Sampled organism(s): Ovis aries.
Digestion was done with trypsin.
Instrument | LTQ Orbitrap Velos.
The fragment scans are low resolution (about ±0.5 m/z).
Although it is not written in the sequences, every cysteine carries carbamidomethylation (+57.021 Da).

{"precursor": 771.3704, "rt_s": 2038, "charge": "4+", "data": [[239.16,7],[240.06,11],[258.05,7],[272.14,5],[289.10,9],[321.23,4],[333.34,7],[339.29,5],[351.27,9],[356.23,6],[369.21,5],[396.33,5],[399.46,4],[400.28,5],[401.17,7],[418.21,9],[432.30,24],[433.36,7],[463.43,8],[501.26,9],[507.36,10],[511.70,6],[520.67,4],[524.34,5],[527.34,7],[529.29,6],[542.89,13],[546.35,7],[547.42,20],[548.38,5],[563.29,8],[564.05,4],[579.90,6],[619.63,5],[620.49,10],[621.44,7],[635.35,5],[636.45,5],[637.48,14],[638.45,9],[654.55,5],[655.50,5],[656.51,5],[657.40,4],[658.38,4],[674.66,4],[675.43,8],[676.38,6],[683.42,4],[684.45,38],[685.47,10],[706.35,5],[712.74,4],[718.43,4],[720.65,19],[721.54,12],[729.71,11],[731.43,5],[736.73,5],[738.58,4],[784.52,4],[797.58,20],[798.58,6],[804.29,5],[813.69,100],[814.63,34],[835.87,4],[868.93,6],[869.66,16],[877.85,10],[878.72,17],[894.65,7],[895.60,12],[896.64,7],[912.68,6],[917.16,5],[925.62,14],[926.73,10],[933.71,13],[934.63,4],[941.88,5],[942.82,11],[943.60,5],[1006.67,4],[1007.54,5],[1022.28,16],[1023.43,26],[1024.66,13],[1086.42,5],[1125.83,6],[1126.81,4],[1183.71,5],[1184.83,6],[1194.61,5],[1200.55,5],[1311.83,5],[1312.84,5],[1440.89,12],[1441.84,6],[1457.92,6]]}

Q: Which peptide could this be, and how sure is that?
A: QKVGQLEEQCQEPCQDTVKIHDVTGR
Match confidence: 0.99

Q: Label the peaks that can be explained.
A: 333.34 y3+ | 339.29 b3-NH3+ | 356.23 b3+ | 396.33 b4-NH3+ | 432.30 y4+ | 433.36 y4+ iso1 | 524.34 b5-NH3+ | 542.89 y14+++ | 547.42 y5+ | 548.38 y5+ iso1 | 636.45 b6-H2O+ | 637.48 b6-NH3+ | 654.55 b6+ | 684.45 y6+ | 685.47 y6+ iso1 | 729.71 b12++ | 797.58 y7+ | 798.58 y7+ iso1 | 813.69 y14++ | 877.85 y15++ | 894.65 b8-H2O+ | 895.60 b8-NH3+ | 896.64 b8-NH3+ iso1 | 912.68 b8+ | 925.62 y8+ | 926.73 y8+ iso1 | 1006.67 y9-H2O+ | 1022.28 y17++ | 1024.66 y9+ | 1125.83 y10+ | 1126.81 y10+ iso1

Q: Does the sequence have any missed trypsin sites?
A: missed=2; after K2 and K19.